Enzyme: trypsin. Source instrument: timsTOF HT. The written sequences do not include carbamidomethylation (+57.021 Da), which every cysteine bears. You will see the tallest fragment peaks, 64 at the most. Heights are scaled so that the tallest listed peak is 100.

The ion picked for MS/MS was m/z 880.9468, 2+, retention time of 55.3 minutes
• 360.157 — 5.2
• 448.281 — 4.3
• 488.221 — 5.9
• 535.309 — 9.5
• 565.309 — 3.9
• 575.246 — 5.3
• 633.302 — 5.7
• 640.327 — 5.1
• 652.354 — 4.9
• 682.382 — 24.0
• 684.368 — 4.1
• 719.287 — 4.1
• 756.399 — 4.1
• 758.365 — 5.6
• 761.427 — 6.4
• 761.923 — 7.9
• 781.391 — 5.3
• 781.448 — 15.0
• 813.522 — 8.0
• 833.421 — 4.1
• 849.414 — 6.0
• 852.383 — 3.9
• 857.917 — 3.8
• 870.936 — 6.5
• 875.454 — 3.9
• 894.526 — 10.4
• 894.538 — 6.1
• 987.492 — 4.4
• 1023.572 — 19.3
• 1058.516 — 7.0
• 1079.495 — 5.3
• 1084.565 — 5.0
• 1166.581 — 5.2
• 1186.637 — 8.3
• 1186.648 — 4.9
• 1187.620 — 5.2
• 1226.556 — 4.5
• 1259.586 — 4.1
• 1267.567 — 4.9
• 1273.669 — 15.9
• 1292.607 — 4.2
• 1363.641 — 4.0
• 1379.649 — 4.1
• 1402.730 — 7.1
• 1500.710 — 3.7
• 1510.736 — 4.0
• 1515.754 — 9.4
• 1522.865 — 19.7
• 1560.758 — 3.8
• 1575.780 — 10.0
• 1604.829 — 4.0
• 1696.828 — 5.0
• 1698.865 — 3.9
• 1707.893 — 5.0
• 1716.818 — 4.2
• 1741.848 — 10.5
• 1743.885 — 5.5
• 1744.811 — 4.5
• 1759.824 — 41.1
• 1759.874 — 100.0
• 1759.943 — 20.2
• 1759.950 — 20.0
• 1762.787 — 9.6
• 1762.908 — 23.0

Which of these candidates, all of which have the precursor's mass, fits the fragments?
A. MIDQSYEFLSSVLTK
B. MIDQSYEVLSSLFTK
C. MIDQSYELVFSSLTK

Selected: C, MIDQSYELVFSSLTK. Count of matched b and y ions: 7 for A, 9 for B and 13 for C.

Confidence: high, 99%
Peak annotations: b3 (360.157), y4 (448.281), b4 (488.221), y5 (535.309), b5 (575.246), y6 (682.382), y7 (781.448), y8 (894.526), y9 (1023.572), b9 (1079.495), y10 (1186.637), b10 (1226.556), y11 (1273.669)